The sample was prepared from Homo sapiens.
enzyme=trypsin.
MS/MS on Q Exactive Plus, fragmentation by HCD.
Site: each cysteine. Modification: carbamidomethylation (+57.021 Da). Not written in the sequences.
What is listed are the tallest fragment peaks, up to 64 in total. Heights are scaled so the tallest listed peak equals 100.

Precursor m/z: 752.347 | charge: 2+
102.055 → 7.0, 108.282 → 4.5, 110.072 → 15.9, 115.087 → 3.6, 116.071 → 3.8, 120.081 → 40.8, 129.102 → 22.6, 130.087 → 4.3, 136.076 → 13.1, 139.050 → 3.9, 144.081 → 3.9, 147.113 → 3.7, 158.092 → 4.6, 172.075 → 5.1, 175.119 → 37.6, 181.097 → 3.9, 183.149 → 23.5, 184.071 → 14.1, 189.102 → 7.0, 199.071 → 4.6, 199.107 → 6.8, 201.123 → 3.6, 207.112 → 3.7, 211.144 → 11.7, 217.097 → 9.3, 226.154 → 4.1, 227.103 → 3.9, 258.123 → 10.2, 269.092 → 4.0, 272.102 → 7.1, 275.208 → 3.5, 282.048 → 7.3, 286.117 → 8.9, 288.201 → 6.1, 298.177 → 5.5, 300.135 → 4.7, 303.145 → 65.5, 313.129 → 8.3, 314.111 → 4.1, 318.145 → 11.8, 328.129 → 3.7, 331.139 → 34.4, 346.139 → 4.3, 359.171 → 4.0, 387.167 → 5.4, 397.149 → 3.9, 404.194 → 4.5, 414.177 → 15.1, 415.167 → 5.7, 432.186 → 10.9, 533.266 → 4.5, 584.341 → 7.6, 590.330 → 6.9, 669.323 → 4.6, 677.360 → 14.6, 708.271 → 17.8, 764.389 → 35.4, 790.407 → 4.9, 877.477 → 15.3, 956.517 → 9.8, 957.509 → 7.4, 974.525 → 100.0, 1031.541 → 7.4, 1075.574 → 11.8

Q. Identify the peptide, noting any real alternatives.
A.
1. NS(ph)FTPLSSSNTIR (confidence 0.99)

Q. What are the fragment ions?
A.
- y1, 175.119
- y2, 288.201
- y5, 590.330
- y6, 677.360
- y7, 764.389
- y8, 877.477
- y9, 974.525
- y10, 1075.574
- b2, 282.048
- y1-17, 158.092
- y9-18, 956.517
- b2-98, 184.071
- b3-98, 331.139
- b4-98, 432.186
- int. TP-18, 181.097
- int. PL-28, 183.149
- int. TP, 199.107
- int. LS, 201.123
- int. PL, 211.144
- int. PLS, 298.177
- imm F, 120.081

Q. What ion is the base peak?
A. The peak at m/z 974.525 is y9: the last 9 residues (PLSSSNTIR), charge 1+.

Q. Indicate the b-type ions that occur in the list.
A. b2.